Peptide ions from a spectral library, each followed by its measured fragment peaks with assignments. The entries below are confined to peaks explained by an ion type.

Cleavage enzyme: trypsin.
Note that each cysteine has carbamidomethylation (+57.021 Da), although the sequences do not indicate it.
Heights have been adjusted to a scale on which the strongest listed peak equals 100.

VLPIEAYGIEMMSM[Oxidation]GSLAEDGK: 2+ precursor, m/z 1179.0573
129.102 21 y1-H2O
130.086 6 y1-NH3
136.076 24 imm(Y)
147.112 6 y1
183.149 75 internal-LP-CO
185.165 23 a2
201.123 6 internal-SL
204.134 32 y2
211.144 58 internal-LP
213.159 18 b2
243.134 6 internal-IE
310.212 21 b3
319.161 31 y3
340.186 100 internal-PIE
411.223 94 internal-PIEA
448.202 30 y4
519.240 55 y5
574.287 31 internal-PIEAY
595.380 8 a6
623.372 15 b6
631.306 15 internal-PIEAYG
632.323 22 y6
719.357 8 y7
776.378 37 y8
786.435 7 b7
843.457 22 b8
859.414 6 y9-CH4SO
923.410 18 y9
946.448 26 y10-CH4SO
956.540 6 b9
1010.441 41 y10
1072.979 8 y20²⁺
1077.487 8 y11-CH4SO
1141.488 34 y11
1208.519 16 y12-CH4SO
1209.530 18 y12-CH4SO 13C
1272.520 31 y12
1337.566 15 y13-CH4SO
1401.562 31 y13
1450.656 8 y14-CH4SO
1507.671 26 y15-CH4SO
1514.655 17 y14
1571.663 48 y15
1670.737 16 y16-CH4SO
1734.724 16 y16
1735.722 19 y16 13C
Match confidence: secure

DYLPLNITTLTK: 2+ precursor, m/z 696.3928
129.102 16 y1-H2O
130.086 7 y1-NH3
136.075 17 imm(Y)
147.112 10 y1
183.149 28 internal-LP-CO
187.144 7 internal-IT-CO
197.128 3 internal-IT-H2O
211.144 19 internal-LP
215.139 9 internal-IT
228.134 4 internal-LN
248.160 3 y2
251.102 100 a2
279.097 55 b2
325.186 13 internal-PLN
392.181 5 b3
438.270 8 internal-LPLN
462.292 7 y4
500.804 28 y9²⁺
539.319 4 internal-PLNIT
563.339 15 y5
640.361 3 internal-PLNITT
676.422 8 y6
790.465 32 y7
903.547 12 y8
982.588 3 y9-H2O
1000.601 77 y9
1113.688 3 y10
Match confidence: secure